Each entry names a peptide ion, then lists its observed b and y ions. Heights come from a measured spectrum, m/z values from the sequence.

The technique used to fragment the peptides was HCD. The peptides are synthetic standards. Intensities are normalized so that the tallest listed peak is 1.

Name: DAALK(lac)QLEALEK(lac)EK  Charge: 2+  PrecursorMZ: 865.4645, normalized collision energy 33
147.113;0.074[y1] 187.071;0.466[b2] 258.108;1.000[b3] 276.155;0.094[y2] 371.193;0.256[b4] 471.251;0.025[b8++] 476.271;0.387[y3] 571.309;0.213[b5]
605.314;0.289[y4] 680.372;0.036[y10++] 699.367;0.049[b6] 718.398;0.256[y5] 789.435;0.466[y6] 812.451;0.050[b7] 918.478;0.507[y7] 1012.531;0.028[b9]
1031.562;0.703[y8] 1159.620;0.646[y9] 1254.658;0.055[b11] 1359.737;0.510[y10] 1472.821;0.123[y11]

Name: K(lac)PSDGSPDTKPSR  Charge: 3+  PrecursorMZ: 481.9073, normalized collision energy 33
175.119;0.110[y1] 180.106;0.050[y3++] 294.677;0.164[y5++] 298.176;0.101[b2] 359.204;1.000[y3] 400.717;0.252[y7++] 444.233;0.045[y8++] 472.743;0.107[y9++]
487.299;0.144[y4] 530.257;0.125[y10++] 557.257;0.060[b5] 573.773;0.242[y11++] 588.346;0.318[y5] 622.299;0.285[y12++] 644.289;0.054[b6] 703.373;0.089[y6]
800.426;0.422[y7] 856.368;0.148[b8] 944.480;0.112[y9] 1059.506;0.112[y10] 1146.539;0.140[y11]

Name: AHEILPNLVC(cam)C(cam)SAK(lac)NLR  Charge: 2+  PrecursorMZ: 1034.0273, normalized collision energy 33
175.119;0.081[y1] 209.103;0.556[b2] 338.146;1.000[b3] 451.230;0.769[b4] 564.314;0.276[b5] 760.431;0.059[y6]